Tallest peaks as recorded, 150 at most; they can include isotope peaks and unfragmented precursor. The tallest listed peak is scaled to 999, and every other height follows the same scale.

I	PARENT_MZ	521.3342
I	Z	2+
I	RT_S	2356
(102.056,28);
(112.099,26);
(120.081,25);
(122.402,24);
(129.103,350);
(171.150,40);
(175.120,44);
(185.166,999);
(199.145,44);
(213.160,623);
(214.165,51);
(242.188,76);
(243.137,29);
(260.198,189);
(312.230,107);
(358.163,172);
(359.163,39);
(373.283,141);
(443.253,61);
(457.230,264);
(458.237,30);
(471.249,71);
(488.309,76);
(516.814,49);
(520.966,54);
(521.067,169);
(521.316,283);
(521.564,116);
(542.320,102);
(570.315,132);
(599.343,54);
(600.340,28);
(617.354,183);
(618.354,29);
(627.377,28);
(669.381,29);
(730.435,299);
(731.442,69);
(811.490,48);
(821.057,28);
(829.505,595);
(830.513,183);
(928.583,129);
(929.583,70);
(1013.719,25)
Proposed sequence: IVVLEDLKL, almost certain
Modified residues: none
Formula: C49H88N10O14
Calculated mass: 1040.6481 Da
Explained intensity: 75%
Peptide ends: one end was not made by the enzyme
Peak assignments: 260.20 y2, 373.28 y3, 488.31 y4, 617.35 y5, 730.44 y6, 829.51 y7, 928.58 y8, 213.16 b2, 312.23 b3, 669.38 b6, 242.19 y2-H2O, 599.34 y5-H2O, 811.49 y7-H2O, 185.17 a2, 171.15 internal VV-CO, 199.15 internal VV, 243.14 internal LE, 358.16 internal LED, 457.23 internal VLED, 471.25 internal LEDL, 102.06 imm(E), 214.17 b2 isotope, 359.16 internal LED isotope, 458.24 internal VLED isotope, 618.35 y5 isotope, 731.44 y6 isotope, 830.51 y7 isotope, 929.58 y8 isotope

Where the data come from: Biological source: Desulfofundulus sp. TPOSR. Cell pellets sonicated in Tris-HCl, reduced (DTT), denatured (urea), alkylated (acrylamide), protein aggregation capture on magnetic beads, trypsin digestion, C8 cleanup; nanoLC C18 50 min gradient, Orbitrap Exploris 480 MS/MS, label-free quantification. The sample: strain: TPOSR (DSM 110707); genome: GCF_011393055.1; material: cells; treatment: lactate (20 mM) as electron donor; time: mid-exponential phase. Digest: trypsin. The instrument in this experiment was Orbitrap Exploris 480; ions were fragmented by HCD.